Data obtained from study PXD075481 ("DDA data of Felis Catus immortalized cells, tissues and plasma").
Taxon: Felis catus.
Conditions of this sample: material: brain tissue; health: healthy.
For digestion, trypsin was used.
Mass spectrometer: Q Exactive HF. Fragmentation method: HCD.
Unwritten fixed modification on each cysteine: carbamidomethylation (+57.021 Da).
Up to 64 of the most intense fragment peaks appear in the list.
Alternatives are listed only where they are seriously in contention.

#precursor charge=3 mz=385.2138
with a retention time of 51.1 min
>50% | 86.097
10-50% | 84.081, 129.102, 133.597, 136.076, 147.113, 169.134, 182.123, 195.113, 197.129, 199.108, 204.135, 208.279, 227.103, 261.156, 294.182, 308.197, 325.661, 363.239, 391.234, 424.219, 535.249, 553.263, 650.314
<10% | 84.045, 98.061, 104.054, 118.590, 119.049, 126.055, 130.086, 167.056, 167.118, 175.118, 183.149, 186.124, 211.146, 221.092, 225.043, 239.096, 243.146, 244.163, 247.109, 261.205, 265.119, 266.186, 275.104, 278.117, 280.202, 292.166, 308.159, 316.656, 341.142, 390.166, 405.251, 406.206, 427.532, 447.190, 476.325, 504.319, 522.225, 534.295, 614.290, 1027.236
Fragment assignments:
| m/z | ion |
|---|---|
| 147.113 | y1 +K |
| 204.135 | y2 +G |
| 261.156 | y3 +G |
| 424.219 | y4 +Y |
| 553.263 | y5 +E |
| 650.314 | y6 +P |
| 325.661 | y6 2+ |
| 197.129 | b2 +PV |
| 294.182 | b3 +P |
| 391.234 | b4 +P |
| 504.319 | b5 +L |
| 129.102 | y1-H2O |
| 130.086 | y1-NH3 |
| 186.124 | y2-H2O |
| 243.146 | y3-H2O |
| 406.206 | y4-H2O |
| 535.249 | y5-H2O |
| 316.656 | y6-H2O 2+ |
| 169.134 | a2 |
| 266.186 | a3 |
| 363.239 | a4 |
| 476.325 | a5 |
| 167.118 | int(PP-CO) |
| 183.149 | int(PL-CO) |
| 195.113 | int(PP) |
| 199.108 | int(PE-CO) |
| 211.146 | int(PL) |
| 221.092 | int(YG) |
| 227.103 | int(PE) |
| 308.197 | int(PPL) |
| 390.166 | int(PEY) |
| 405.251 | int(PPLP) |
| 447.190 | int(PEYG) |
| 534.295 | int(PPLPE) |
| 84.045 | E-H2O immonium |
| 84.081 | K-NH3 immonium |
| 86.097 | L/I immonium |
| 136.076 | Y immonium |
First choice: PVPPLPEYGGK
Confidence: 0.99
Modifications: none; Formula: C55H84N12O15; Explained intensity: 85%; Source protein: ATP synthase subunit b (ATP5PB, A0ABI7Z181); Termini: one end was not made by the enzyme; Stretches of unproven order: P1-V2